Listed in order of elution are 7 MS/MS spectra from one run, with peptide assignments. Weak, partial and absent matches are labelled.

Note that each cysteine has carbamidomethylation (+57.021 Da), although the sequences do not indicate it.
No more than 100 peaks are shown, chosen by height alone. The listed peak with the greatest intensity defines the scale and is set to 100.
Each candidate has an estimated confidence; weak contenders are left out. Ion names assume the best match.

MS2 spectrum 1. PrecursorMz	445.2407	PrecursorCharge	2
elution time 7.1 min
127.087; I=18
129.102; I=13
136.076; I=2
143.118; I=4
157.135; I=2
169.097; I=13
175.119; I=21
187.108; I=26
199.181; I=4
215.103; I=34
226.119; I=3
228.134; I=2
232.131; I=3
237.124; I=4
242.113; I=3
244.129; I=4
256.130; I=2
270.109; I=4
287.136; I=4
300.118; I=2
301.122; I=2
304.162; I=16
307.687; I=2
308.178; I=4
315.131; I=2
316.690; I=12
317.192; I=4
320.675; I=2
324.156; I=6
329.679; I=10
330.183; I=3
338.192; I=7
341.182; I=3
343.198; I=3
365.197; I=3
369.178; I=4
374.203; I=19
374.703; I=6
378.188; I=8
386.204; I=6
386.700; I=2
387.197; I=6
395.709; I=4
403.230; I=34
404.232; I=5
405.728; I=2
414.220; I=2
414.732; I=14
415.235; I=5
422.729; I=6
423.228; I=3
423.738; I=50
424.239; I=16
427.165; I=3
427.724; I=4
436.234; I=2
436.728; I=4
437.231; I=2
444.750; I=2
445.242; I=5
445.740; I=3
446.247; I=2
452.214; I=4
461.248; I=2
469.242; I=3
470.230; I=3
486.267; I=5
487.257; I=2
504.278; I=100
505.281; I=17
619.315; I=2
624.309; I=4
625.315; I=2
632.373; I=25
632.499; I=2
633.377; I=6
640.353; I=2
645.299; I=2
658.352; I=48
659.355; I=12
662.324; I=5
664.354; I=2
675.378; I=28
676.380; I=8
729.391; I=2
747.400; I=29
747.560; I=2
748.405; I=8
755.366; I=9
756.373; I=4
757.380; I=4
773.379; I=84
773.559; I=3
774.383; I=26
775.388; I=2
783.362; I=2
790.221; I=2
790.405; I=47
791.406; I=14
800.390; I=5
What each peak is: y4 at 504.278; y3 at 403.230; y6 at 747.400; y5 at 632.373; y1 at 175.119; y6^2+ at 374.203; y4 M+1 at 505.281; y2 at 304.162; y5^2+ at 316.690; y6 M+1 at 748.405; b3 at 386.204; y5 M+1 at 633.377; y6^2+ M+1 at 374.703; y3 M+1 at 404.232; parent^2+ at 445.242; y4-18 at 486.267; b4^2+ at 244.129; parent-17^2+ at 436.728; y2-17 at 287.136; b3-17 at 369.178; y5^2+ M+1 at 317.192; y5-17^2+ at 308.178; b4-17 at 470.230; y6-18^2+ at 365.197; parent^2+ M+1 at 445.740; b4-18 at 469.242; b4 at 487.257; parent-18^2+ at 436.234; y5-18^2+ at 307.687; parent-17^2+ M+1 at 437.231; y6-18 at 729.391
Assignment: [+43.0058]-VDKTVER
Certainty: 50%
Lower-ranked matches: VDK[+43.0058]TVER (confidence 35%)
These differ only in where the modification sits.
Taxon: Homo sapiens

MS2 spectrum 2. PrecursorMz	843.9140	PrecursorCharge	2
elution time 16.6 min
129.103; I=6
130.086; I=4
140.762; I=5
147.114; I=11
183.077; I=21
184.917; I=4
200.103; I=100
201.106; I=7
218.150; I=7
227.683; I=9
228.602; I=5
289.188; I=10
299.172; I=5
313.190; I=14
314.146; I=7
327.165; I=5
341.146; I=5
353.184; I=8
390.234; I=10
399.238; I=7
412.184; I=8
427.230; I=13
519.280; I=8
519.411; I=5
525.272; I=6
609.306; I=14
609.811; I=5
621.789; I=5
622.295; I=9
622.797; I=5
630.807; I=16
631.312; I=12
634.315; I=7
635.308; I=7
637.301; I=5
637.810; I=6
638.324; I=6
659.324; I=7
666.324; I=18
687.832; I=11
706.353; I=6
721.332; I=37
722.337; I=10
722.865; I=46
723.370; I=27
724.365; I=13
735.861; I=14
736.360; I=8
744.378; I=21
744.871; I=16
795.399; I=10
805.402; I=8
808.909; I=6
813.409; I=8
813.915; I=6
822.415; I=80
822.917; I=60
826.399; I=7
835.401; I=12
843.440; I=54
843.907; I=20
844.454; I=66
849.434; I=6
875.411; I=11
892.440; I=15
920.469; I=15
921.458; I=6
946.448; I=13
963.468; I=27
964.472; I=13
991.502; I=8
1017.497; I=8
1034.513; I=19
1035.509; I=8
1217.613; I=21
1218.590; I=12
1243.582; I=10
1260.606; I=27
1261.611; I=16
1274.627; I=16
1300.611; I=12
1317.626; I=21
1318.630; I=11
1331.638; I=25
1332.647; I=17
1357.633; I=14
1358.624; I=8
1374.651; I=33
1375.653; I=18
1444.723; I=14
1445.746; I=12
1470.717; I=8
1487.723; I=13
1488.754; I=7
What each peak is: b2 at 200.103; y7 at 721.332; y14 at 1374.651; y9 at 963.468; y12 at 1260.606; y15^2+ at 744.378; b2-17 at 183.077; y13 at 1317.626; y10 at 1034.513; y14 M+1 at 1375.653; y12^2+ at 630.807; y12 M+1 at 1261.611; y8 at 892.440; y14-17 at 1357.633; b3 at 313.190; y15-17^2+ at 735.861; b5 at 427.230; y9 M+1 at 964.472; y15 at 1487.723; y9-17 at 946.448; y12^2+ M+1 at 631.312; parent-17^2+ at 835.401; y13-17 at 1300.611; y14^2+ at 687.832; y1 at 147.114; y13 M+1 at 1318.630; y8-17 at 875.411; y3 at 289.188; y4 at 390.234; y7 M+1 at 722.337; y12-17 at 1243.582; b9 at 795.399; y12-17^2+ at 622.295; y10 M+1 at 1035.509; y15-17^2+ M+1 at 736.360; b4-17 at 353.184; y10-17 at 1017.497; y15-17 at 1470.717; y5 at 519.280; a5 at 399.238; y2 at 218.150; y6 at 634.315; b7-18 at 635.308; y13^2+ at 659.324; b2 M+1 at 201.106; y1-18 at 129.103; b8-18 at 706.353; y12-17^2+ M+1 at 622.797; int(GGPE) at 341.146; int(QLG) at 299.172; y1-17 at 130.086
Assignment: AQLGGPEAAK[+43.0058]SDETAAK
Certainty: 90%
Lower-ranked matches: none in contention
Matched intensity: 51%; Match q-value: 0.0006; Taxon: Homo sapiens; Order taken from the database: A1-Q2, P6-E7

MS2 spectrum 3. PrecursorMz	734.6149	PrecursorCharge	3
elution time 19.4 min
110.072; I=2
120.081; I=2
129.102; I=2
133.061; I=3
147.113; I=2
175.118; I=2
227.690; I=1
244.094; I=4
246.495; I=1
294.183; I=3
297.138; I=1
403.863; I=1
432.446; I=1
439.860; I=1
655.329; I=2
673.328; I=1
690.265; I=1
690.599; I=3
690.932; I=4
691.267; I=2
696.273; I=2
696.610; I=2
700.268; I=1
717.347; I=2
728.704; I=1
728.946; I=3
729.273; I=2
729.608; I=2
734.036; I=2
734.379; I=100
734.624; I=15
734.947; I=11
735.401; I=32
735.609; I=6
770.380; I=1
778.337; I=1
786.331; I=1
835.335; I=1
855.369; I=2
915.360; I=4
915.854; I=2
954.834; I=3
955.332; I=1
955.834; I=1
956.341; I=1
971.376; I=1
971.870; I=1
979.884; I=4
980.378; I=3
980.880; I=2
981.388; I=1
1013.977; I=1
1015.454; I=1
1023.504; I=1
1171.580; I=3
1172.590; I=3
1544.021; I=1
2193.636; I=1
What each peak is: y15^2+ at 979.884; y14^2+ at 915.360; b2 at 244.094; y15^2+ M+1 at 980.378; parent-17^3+ at 728.946; b15^2+ at 954.834; y2 at 294.183; y15^2+ M+2 at 980.880; immonium F at 120.081; y14^2+ M+1 at 915.854; y7 at 855.369; y1 at 147.113; y16^3+ at 696.273; y16^3+ M+1 at 696.610; y1-18 at 129.102; y13^2+ at 835.335; y15^2+ M+3 at 981.388; b15^2+ M+2 at 955.834; y15-17^2+ M+1 at 971.870; b15^2+ M+1 at 955.332; y15-17^2+ at 971.376; b15^2+ M+3 at 956.341
Assignment: DQECDKFNQCGTCNEFK + a sodium ion in place of a proton (+21.982 Da) (site open)
Certainty: 40%
Lower-ranked matches: none in contention

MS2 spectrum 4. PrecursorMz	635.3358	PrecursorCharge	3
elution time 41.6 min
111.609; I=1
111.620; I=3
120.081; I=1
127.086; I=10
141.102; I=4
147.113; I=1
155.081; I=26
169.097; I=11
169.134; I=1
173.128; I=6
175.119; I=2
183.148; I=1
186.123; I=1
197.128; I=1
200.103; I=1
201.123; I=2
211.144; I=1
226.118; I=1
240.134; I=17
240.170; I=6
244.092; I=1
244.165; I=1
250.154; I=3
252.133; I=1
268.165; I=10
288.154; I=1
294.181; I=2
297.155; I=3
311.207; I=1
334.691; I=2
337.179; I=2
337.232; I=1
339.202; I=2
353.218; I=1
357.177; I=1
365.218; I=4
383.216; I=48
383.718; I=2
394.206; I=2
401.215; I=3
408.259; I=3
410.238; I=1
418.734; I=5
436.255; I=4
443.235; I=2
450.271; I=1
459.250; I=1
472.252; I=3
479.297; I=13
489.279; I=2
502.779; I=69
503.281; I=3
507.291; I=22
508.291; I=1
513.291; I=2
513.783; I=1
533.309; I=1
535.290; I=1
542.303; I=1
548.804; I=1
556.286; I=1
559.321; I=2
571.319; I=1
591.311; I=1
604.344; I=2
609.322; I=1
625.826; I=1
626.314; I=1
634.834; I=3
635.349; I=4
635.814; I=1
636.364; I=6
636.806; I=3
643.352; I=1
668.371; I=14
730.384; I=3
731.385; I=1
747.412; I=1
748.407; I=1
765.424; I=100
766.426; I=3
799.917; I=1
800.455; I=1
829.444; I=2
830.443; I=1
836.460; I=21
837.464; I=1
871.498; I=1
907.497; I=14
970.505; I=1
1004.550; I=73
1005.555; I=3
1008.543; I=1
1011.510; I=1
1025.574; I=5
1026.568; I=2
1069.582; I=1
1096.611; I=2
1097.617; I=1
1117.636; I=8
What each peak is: y10 at 1025.574; y8^2+ at 436.255; y10 M+1 at 1026.568; y4 at 489.279; y1 at 175.119; y10^2+ at 513.291; y8 at 871.498; y10-17 at 1008.543
Assignment: MSGYQRRPGATPLSRAR
Certainty: 25%
Lower-ranked matches: AGPAIWAQ[+0.9840]GWVPAAGGPAPK selected as M+1 (confidence 15%); AGPAIWAQGWVPAAGGPAPK selected as M+2 (confidence 10%)

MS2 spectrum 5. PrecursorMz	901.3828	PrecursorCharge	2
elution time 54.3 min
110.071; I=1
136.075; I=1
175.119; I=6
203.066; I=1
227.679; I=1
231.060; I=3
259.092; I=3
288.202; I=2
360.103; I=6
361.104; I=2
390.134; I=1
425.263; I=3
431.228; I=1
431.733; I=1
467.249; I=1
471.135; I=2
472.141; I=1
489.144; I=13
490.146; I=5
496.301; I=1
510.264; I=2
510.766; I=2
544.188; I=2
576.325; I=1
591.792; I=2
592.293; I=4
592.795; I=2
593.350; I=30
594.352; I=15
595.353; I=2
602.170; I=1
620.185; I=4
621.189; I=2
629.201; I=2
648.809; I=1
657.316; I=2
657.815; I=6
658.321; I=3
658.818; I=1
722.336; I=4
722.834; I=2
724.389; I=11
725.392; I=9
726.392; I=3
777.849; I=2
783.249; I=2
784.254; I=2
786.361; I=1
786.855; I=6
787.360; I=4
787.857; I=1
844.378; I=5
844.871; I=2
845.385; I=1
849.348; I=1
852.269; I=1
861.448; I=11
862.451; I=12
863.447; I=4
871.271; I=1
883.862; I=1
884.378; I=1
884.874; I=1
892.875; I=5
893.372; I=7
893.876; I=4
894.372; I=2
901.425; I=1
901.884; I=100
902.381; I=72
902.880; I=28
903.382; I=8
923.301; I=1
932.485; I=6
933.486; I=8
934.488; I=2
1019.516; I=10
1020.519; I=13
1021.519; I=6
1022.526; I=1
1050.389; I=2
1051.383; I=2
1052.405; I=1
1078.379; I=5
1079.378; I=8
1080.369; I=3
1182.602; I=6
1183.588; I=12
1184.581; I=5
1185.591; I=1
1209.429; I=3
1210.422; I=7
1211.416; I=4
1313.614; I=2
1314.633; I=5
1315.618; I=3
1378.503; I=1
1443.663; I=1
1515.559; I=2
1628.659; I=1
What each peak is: y5 at 593.350; y5 M+1 at 594.352; b4 at 489.144; y7 M+1 at 862.451; y7 at 861.448; y6 at 724.389; y9 at 1019.516; y6 M+1 at 725.392; parent-17^2+ M+1 at 893.372; y8 at 932.485; b3 at 360.103; y1 at 175.119; b4 M+1 at 490.146; parent-17^2+ at 892.875; b9 at 1078.379; parent-17^2+ M+2 at 893.876; b5 at 620.185; y7 M+2 at 863.447; y6 M+2 at 726.392; b2 at 231.060; y3 at 425.263; int(EE) at 259.092; b5 M+1 at 621.189; y5 M+2 at 595.353; y9^2+ M+1 at 510.766; y11^2+ at 657.316; parent-17^2+ M+3 at 894.372; y2 at 288.202; y10^2+ at 591.792; y9^2+ at 510.264; b3 M+1 at 361.104; y13-17^2+ at 777.849; b4-18 at 471.135; b6 at 783.249; y11 at 1313.614; int(EEM) at 390.134; immonium H at 110.071; b8-18 at 923.301; y5-17 at 576.325; b5-18 at 602.170; a2 at 203.066; y7^2+ at 431.228; b7-18 at 852.269; y4 at 496.301; y7^2+ M+1 at 431.733; y13^2+ at 786.361; immonium Y at 136.075
Assignment: DDEEMYSAHMPAHLR
Certainty: 99%
Lower-ranked matches: none in contention
Matched intensity: 37%; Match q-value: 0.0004; Taxon: Homo sapiens; Specificity: one end was not made by the enzyme; Order taken from the database: none

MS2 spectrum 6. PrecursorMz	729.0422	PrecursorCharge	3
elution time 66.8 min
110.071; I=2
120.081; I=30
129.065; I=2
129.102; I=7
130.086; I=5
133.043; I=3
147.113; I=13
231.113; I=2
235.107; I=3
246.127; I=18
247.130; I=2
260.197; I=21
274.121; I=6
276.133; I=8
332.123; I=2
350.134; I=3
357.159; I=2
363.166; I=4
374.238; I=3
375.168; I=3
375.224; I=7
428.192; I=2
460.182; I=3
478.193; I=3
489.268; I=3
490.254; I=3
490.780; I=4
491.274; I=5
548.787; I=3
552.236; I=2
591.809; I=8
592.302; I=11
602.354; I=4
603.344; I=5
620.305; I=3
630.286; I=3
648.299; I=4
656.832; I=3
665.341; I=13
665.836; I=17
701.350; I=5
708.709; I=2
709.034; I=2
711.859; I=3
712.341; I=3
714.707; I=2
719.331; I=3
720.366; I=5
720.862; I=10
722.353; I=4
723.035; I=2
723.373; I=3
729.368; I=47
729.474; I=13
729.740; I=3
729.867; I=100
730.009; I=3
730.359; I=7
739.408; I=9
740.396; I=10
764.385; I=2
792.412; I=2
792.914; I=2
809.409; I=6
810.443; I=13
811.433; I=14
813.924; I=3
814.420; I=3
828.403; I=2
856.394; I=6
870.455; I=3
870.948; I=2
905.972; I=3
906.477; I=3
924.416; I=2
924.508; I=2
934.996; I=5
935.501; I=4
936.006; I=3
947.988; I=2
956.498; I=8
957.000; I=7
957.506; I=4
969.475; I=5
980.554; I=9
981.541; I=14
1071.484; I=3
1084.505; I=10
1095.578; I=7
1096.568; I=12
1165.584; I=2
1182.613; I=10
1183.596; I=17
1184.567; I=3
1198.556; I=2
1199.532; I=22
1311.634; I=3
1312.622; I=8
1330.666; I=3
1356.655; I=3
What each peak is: immonium F at 120.081; a2 at 246.127; b7-18 at 811.433; y1 at 147.113; y17^2+ at 956.498; y1-18 at 129.102; y17^2+ M+1 at 957.000; y7 at 809.409; b2 at 274.121; y1-17 at 130.086; y17^2+ M+2 at 957.506; b3 at 375.168; y14^2+ M+1 at 814.420; y16^2+ at 905.972; a1 at 133.043; parent-17^3+ at 723.373; y16^2+ M+1 at 906.477; y14^2+ at 813.924; y15^2+ at 870.455; y12 at 1356.655; y13^2+ at 764.385; y17-17^2+ at 947.988; a2 M+1 at 247.130; b4-18 at 428.192; b3-18 at 357.159; parent-18^3+ at 723.035
Assignment: CLTAIVK[+43.0058]CATSKPAFFAEK
Certainty: 90%
Lower-ranked matches: none in contention
Matched intensity: 22%; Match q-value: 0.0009; Taxon: Homo sapiens; Order taken from the database: C1-L2, C8-K12, P13-E18

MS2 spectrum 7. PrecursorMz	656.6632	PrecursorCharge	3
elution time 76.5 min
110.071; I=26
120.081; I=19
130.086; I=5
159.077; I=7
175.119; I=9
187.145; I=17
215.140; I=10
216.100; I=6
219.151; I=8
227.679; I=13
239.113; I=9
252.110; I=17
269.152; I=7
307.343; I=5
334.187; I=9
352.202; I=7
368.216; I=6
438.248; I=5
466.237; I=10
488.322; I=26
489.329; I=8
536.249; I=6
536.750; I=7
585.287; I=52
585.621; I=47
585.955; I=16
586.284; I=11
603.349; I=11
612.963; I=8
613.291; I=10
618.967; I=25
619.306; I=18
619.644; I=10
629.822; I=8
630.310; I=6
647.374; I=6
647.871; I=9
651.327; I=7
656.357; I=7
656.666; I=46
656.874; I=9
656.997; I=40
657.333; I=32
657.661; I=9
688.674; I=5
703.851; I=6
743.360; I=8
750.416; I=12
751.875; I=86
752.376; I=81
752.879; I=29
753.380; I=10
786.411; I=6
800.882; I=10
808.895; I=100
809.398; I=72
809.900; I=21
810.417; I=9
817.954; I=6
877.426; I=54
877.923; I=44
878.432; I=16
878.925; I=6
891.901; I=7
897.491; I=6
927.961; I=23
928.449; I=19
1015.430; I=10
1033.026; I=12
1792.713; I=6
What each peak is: -
Assignment: unknown

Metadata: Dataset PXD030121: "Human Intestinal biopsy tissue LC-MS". This sample is of Homo sapiens origin. Sample conditions: material: colon biopsy tissue; clinical group: severe ulcerative colitis; treatment: none (no infliximab history). The sample was digested using trypsin. Fragment spectra were generated by HCD and measured on Orbitrap Exploris 480.